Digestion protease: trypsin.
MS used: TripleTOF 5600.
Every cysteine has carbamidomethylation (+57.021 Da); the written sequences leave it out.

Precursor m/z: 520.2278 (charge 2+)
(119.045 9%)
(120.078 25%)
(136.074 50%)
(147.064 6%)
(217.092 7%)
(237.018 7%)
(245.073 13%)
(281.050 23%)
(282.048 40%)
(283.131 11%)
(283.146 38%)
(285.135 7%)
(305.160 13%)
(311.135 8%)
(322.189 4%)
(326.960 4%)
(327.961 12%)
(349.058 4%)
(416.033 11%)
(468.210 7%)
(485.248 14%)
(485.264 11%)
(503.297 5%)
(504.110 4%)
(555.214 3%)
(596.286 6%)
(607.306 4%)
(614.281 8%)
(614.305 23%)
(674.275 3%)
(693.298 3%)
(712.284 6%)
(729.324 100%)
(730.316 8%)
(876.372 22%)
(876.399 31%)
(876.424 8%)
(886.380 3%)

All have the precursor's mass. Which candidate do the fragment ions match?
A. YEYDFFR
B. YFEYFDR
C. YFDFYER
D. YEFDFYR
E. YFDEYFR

Candidate E. Tally of matched b and y ions: 2 for A, 3 for B, 4 for C, 3 for D and 7 for E.

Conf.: very high
Annotation: 120.078 is imm F, 136.074 is imm Y, 283.146 is a2, 305.160 is y2-NH3, 311.135 is b2, 322.189 is y2, 485.248 is y3, 555.214 is b4, 596.286 is y4-H2O, 614.305 is y4, 712.284 is y5-NH3, 729.324 is y5, 876.399 is y6